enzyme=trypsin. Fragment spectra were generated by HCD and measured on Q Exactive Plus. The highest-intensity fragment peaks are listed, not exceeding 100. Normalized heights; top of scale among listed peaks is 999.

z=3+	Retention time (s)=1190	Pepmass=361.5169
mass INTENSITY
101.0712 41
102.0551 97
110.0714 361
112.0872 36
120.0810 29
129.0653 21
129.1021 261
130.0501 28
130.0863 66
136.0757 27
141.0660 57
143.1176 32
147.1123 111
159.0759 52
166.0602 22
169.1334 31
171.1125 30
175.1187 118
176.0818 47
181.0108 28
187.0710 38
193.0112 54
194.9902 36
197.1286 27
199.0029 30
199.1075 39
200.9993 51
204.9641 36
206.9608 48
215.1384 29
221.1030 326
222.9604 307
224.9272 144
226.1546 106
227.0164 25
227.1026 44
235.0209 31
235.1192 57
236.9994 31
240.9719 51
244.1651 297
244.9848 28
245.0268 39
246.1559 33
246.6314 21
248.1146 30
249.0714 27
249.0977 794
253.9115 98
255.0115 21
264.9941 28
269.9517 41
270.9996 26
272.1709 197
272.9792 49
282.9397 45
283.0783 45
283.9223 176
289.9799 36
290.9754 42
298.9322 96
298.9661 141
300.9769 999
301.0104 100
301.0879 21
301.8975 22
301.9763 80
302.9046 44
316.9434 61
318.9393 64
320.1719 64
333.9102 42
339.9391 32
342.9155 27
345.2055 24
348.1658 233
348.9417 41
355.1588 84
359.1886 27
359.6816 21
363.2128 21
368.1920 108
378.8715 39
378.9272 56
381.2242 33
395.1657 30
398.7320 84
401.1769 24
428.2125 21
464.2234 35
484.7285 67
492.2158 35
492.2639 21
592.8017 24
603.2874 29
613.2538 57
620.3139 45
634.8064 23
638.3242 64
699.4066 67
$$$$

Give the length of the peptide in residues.
Its length is 9 residues.

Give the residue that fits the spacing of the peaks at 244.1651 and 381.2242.
The step is 137.0591; histidine (H) has residue mass 137.0589 and matches it.

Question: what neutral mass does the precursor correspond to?
First m/z − 1.00728, then × 3: 1081.529 Da.

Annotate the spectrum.
ion	m/z
y1+ +K	147.1123
y2+ +P	244.1651
y3+ +H	381.2242
y5+ +EQ	638.3242
y6++ +P	368.1920
b2+ +[Gln->pyro-Glu]-QH	249.0977
b3+ +V	348.1658
y1-H2O+	129.1021
y1-NH3+	130.0863
y2-H2O+	226.1546
y3-H2O+	363.2128
y4-NH3++	246.6314
y5-H2O+	620.3139
y6-H2O++	359.1886
y6-NH3++	359.6816
a2+	221.1030
a3+	320.1719
int(PEQ)	355.1588
int(EQH)	395.1657
int(PEQH)	492.2158
immonium Q	101.0712
immonium E	102.0551
immonium H	110.0714

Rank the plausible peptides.
[Gln->pyro-Glu]-QHVPEQHPK
Certainty: confident